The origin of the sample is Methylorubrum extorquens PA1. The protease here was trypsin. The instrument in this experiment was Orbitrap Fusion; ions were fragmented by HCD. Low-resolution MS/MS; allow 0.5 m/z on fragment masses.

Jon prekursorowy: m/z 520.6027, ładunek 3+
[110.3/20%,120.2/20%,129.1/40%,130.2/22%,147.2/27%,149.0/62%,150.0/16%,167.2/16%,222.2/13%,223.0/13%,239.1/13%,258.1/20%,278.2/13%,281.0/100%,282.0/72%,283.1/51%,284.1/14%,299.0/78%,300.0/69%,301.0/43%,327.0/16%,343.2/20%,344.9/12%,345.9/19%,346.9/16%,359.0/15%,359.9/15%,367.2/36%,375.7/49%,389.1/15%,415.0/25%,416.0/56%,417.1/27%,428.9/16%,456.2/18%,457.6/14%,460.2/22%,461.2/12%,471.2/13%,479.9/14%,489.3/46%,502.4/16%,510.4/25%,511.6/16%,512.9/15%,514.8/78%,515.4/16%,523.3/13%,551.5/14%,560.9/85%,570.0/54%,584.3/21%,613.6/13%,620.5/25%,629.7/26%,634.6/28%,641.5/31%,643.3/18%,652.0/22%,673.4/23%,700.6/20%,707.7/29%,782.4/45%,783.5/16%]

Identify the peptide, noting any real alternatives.
RVSLQGHGSDTFQK
ID confidence: secure, 99%

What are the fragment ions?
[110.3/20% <immonium H>,120.2/20% <immonium F>,129.1/40% <a1 or y1-H2O>,130.2/22% <?>,147.2/27% <y1>,149.0/62% <?>,150.0/16% <?>,167.2/16% <?>,222.2/13% <?>,223.0/13% <?>,239.1/13% <?>,258.1/20% <?>,278.2/13% <?>,281.0/100% <?>,282.0/72% <?>,283.1/51% <?>,284.1/14% <?>,299.0/78% <?>,300.0/69% <?>,301.0/43% <?>,327.0/16% <?>,343.2/20% <b3>,344.9/12% <?>,345.9/19% <?>,346.9/16% <?>,359.0/15% <?>,359.9/15% <?>,367.2/36% <?>,375.7/49% <?>,389.1/15% <?>,415.0/25% <?>,416.0/56% <?>,417.1/27% <?>,428.9/16% <?>,456.2/18% <b4>,457.6/14% <?>,460.2/22% <y8++>,461.2/12% <?>,471.2/13% <?>,479.9/14% <?>,489.3/46% <?>,502.4/16% <?>,510.4/25% <?>,511.6/16% <?>,512.9/15% <?>,514.8/78% <p-H2O+++>,515.4/16% <?>,523.3/13% <y4>,551.5/14% <?>,560.9/85% <?>,570.0/54% <b11++>,584.3/21% <b5>,613.6/13% <?>,620.5/25% <?>,629.7/26% <?>,634.6/28% <?>,641.5/31% <b6>,643.3/18% <b12++>,652.0/22% <?>,673.4/23% <?>,700.6/20% <?>,707.7/29% <?>,782.4/45% <y7>,783.5/16% <y7 iso1>]

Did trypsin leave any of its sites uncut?
The count is 1, after R1.

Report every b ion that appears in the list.
b3, b4, b5, b6, b11 and b12.

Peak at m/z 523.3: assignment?
mz=523.3; ion=y4; description=the last 4 residues (TFQK), charge 1+

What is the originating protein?
Multifunctional fusion protein (thiG, A0A2N9AY95), residues 65 to 78.